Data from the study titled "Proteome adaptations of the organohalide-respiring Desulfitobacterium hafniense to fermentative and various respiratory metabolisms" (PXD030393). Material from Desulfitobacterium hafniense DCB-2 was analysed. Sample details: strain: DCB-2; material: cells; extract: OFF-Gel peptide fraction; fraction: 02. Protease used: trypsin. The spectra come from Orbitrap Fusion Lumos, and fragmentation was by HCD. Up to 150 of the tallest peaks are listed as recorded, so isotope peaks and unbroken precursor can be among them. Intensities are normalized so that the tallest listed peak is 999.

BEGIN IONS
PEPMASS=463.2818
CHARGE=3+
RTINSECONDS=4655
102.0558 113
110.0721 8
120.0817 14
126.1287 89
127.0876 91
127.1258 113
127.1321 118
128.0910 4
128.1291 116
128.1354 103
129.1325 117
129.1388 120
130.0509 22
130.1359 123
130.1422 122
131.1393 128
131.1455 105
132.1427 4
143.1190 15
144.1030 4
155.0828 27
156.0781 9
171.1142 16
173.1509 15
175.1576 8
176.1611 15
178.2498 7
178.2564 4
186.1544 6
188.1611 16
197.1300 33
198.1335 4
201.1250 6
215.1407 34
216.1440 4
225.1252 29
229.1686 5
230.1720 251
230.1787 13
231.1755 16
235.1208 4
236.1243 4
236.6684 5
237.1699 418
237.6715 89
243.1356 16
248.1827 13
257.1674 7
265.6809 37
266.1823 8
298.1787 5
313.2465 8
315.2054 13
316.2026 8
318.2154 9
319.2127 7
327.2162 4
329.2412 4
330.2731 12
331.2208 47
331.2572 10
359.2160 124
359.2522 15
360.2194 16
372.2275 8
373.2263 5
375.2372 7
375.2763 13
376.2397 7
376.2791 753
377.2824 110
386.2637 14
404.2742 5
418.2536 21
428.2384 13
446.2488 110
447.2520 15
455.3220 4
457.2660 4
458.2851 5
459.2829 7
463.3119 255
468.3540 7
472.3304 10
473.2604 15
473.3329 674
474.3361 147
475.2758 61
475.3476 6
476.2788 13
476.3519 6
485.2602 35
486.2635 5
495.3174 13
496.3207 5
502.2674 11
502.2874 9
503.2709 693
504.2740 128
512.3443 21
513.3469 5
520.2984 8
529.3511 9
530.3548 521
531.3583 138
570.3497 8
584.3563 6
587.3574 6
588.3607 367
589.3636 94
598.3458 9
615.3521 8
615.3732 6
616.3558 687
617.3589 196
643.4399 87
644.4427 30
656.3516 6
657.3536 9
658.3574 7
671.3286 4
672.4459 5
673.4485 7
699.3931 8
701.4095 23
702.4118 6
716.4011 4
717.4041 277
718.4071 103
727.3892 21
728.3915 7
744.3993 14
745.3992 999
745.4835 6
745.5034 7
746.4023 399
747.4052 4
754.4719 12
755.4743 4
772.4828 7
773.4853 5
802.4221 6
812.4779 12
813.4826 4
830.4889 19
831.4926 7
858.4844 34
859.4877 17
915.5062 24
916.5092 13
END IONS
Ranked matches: {"(+229.16)-ESGLELGPK(+229.16)": "99%"}
Modifications: a TMT 6/10/11-plex tag on the N-terminus and a TMT 6/10/11-plex tag on K9
Chemical formula: C56[13C]8H108N12[15N]2O19
Theoretical neutral mass: 1386.8124 Da
Precursor mass error: +8.0 ppm
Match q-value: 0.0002
Protein: FAD-dependent pyridine nucleotide-disulphide oxidoreductase (Dhaf_1505, B8FP32)
Location: 255-263
Taxon: Desulfitobacterium hafniense
Residues whose order the peaks leave open: none
Interpreted peaks: 745.3992 -> b(5); 376.2791 -> y(1); 503.2709 -> b(3); 616.3558 -> b(4); 473.3329 -> y(2); 530.3548 -> y(3); 237.1699 -> y(2) 2+; 746.4023 -> b(5) iso1; 588.3607 -> a(4); 717.4041 -> a(5); 230.1720 -> cleaved tag; 617.3589 -> b(4) iso1; 474.3361 -> y(2) iso1; 531.3583 -> y(3) iso1; 131.1393 -> reporter; 504.2740 -> b(3) iso1; 359.2160 -> b(1); 130.1359 -> reporter; 130.1422 -> reporter; 129.1388 -> reporter; 127.1321 -> reporter; 129.1325 -> reporter; 128.1291 -> reporter; 127.1258 -> reporter; 102.0558 -> imm(E); 377.2824 -> y(1) iso1; 446.2488 -> b(2); 131.1455 -> reporter; 718.4071 -> a(5) iso1; 128.1354 -> reporter; 589.3636 -> a(4) iso1; 127.0876 -> internal GP-CO; 126.1287 -> reporter; 237.6715 -> y(2) 2+ iso1; 643.4399 -> y(4); 475.2758 -> a(3); 331.2208 -> a(1); 265.6809 -> y(3) 2+; 485.2602 -> b(3)-H2O; 215.1407 -> internal LE-CO; 858.4844 -> b(6); 644.4427 -> y(4) iso1; 225.1252 -> internal LE-H2O; 155.0828 -> internal GP; 915.5062 -> b(7); 418.2536 -> a(2); 727.3892 -> b(5)-H2O; 512.3443 -> y(3)-H2O; 830.4889 -> a(6); 859.4877 -> b(6) iso1; 231.1755 -> cleaved tag iso1; 171.1142 -> internal GL; 360.2194 -> b(1) iso1; 243.1356 -> internal LE; 359.2522 -> y(1)-NH3; 447.2520 -> b(2) iso1; 143.1190 -> internal GL-CO; 916.5092 -> b(7) iso1; 476.2788 -> a(3) iso1; 428.2384 -> b(2)-H2O; 754.4719 -> y(5)-H2O; 598.3458 -> b(4)-H2O; 266.1823 -> y(3) 2+ iso1; 257.1674 -> y(3)-NH3 2+; 772.4828 -> y(5); 831.4926 -> a(6) iso1; 728.3915 -> b(5)-H2O iso1; 486.2635 -> b(3)-H2O iso1; 513.3469 -> y(3)-H2O iso1; 773.4853 -> y(5) iso1; 455.3220 -> y(2)-H2O; 747.4052 -> b(5) iso2; 128.0910 -> internal GP-CO iso1; 132.1427 -> reporter iso1; 216.1440 -> internal LE-CO iso1; 755.4743 -> y(5)-H2O iso1